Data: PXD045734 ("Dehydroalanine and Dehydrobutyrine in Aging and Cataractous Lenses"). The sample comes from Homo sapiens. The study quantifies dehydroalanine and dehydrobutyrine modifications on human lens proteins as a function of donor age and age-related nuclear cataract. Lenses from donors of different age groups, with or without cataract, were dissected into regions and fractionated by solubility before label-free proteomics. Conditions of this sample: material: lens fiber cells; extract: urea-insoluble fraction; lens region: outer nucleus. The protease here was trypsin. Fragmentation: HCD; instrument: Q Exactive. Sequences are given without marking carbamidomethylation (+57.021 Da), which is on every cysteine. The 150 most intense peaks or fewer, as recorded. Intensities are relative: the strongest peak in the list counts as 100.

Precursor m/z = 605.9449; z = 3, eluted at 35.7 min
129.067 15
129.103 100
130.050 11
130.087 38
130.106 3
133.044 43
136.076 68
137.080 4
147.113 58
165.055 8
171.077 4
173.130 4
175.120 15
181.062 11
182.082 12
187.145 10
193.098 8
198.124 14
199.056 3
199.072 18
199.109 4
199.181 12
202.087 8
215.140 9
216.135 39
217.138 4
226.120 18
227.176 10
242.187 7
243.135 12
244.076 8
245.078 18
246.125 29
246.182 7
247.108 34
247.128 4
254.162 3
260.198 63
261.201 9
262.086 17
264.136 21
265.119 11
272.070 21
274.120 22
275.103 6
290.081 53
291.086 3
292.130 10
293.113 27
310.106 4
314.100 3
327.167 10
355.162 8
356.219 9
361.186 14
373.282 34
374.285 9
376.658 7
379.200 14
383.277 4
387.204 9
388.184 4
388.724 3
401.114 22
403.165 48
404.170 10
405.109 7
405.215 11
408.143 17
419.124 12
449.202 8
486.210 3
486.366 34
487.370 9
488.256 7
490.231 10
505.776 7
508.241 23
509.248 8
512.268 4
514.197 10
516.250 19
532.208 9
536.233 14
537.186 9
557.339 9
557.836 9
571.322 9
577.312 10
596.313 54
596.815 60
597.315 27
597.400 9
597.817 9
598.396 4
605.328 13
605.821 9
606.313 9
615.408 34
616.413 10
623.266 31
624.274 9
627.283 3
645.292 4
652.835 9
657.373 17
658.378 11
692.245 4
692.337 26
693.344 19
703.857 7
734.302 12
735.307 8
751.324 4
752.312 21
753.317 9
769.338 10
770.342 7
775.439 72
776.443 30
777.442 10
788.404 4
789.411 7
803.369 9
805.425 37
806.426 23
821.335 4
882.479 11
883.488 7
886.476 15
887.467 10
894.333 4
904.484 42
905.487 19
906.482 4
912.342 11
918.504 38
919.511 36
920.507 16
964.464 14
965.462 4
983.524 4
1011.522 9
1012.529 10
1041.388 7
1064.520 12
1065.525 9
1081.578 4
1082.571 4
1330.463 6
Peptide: SKYEN(deam)ECECQ(deam)LLLK
Match confidence: 99%
Competing matches: none in contention
Monoisotopic mass: 1814.8067 Da; Source protein: Filensin (BFSP1, Q12934); Location: 125-138; Taxon: Homo sapiens; Measured neutral mass: 1814.813 Da; Stretches of unproven order: S1-K2
Matched peaks: 129.103 = y1-H2O | 775.439 = y6 | 136.076 = Y immonium | 260.198 = y2 | 147.113 = y1 | 403.165 = int(CQ(deam)L) | 133.044 = C(cam) immonium | 904.484 = y7 | 216.135 = b2 | 130.087 = y1-NH3 | 615.408 = y5 | 373.282 = y3 | 486.366 = y4 | 623.266 = b5 | 776.443 = y6 isotope | 508.241 = b4 | 401.114 = int(ECE-H2O) | 752.312 = b6 | 905.487 = y7 isotope | 516.250 = int(CQ(deam)LL) | 408.143 = int(YEN(deam)) | 886.476 = y7-H2O | 379.200 = b3 | 198.124 = b2-H2O | 536.233 = int(KYEN(deam)) | 361.186 = b3-H2O | 734.302 = b6-H2O | 1064.520 = y8 | 419.124 = int(ECE) | 912.342 = b7 | 404.170 = int(CQ(deam)L) isotope | 490.231 = b4-H2O | 187.145 = y3++ | 777.442 = y6 2nd isotope | 616.413 = y5 isotope | 753.317 = b6 isotope | 356.219 = int(Q(deam)LL) | 624.274 = b5 isotope | 532.208 = int(ECQ(deam)L) | 537.186 = int(YEN(deam)E) | 487.370 = y4 isotope | 261.201 = y2 isotope | 1065.525 = y8 isotope | 374.285 = y3 isotope | 735.307 = b6-H2O isotope | 509.248 = b4 isotope | 405.109 = int(N(deam)EC) | 376.658 = b6++ | 242.187 = y2-H2O | 1041.388 = b8 | 1330.463 = b10 | 199.109 = b2-NH3 | 137.080 = Y immonium isotope | 217.138 = b2 isotope | 894.333 = b7-H2O | 130.106 = y1-H2O isotope